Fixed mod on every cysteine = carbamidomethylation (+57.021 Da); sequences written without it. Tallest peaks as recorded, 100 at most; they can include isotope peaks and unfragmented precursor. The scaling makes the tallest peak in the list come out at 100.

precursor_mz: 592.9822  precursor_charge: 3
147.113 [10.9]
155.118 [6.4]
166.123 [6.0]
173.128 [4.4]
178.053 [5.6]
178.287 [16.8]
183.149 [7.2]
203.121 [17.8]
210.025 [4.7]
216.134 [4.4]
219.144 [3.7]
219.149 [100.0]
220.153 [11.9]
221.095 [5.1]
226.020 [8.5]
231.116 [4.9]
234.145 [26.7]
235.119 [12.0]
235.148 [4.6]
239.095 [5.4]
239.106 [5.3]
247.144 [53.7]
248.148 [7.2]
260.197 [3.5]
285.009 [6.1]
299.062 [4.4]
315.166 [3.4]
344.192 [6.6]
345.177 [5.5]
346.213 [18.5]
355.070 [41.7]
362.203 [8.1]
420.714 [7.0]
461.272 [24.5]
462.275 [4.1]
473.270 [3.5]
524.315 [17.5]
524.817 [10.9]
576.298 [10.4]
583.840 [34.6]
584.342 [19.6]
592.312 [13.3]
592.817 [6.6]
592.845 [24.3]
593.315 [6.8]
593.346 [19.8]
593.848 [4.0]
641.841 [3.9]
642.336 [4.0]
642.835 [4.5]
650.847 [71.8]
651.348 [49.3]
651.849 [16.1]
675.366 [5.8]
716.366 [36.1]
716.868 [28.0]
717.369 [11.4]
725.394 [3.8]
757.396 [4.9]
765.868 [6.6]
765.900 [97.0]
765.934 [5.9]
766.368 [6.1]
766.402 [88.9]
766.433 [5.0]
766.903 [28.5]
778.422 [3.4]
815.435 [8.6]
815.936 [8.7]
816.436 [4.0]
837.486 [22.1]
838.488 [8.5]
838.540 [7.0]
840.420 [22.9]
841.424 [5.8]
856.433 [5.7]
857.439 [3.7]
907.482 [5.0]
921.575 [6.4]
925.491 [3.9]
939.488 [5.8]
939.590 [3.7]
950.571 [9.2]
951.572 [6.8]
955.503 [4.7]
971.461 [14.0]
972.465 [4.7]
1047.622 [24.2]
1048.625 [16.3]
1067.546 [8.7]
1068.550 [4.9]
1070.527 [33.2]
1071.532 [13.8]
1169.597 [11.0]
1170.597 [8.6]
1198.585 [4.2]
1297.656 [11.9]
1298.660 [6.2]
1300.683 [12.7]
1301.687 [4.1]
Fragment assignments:
147.113,y1
203.121,int VM-CO
216.134,y2-H2O
219.149,a2
220.153,a2 13C
231.116,int VM
234.145,y2
235.148,y2 13C
247.144,b2
248.148,b2 13C
315.166,int VQS
344.192,y3-H2O
345.177,y3-NH3
346.213,b3
362.203,y3
461.272,y4
462.275,y4 13C
576.298,y5
641.841,y12-H2O++
642.336,y12-NH3++
642.835,y12-NH3++ 13C
650.847,y12++
651.348,y12++ 13C
651.849,y12++ 13C2
675.366,y6
716.366,y13++
716.868,y13++ 13C
717.369,y13++ 13C2
765.900,y14++
766.402,y14++ 13C
766.903,y14++ 13C2
815.435,y15++
815.936,y15++ 13C
816.436,y15++ 13C2
1300.683,y12
1301.687,y12 13C
Suggested sequence: FVVMPGRDTVVDVQSK - 99%
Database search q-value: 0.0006; Protein: Glucans biosynthesis protein G (mdoG, P67556); Species: Escherichia coli; Neutral mass: 1775.925 Da

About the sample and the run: The sample originates from Escherichia coli. The study develops and validates false-discovery-rate estimation for protein-protein interactions identified by crosslinking mass spectrometry in E. coli. In this dataset, complexes affinity-purified from E. coli K12 strains with endogenously SPA-tagged RpoB, NusG or YacL were crosslinked with the photoactivatable crosslinker sulfo-SDA. Crosslinked peptides were separated by size exclusion and acquired per fraction in duplicate injections to map the binding site of YacL on RNA polymerase. Conditions of this sample: run type: fraction series; strain: K12; material: affinity pull-down eluate from cell lysate; genotype: SPA-tagged rpoB; treatment: anti-FLAG pull-down, bait RpoB; extract: sulfo-SDA crosslinked tryptic peptides, peptide size exclusion fraction; fraction: SEC fraction 10. Digestion of the proteins employed trypsin. The experiment used Orbitrap Fusion Lumos as its mass spectrometer.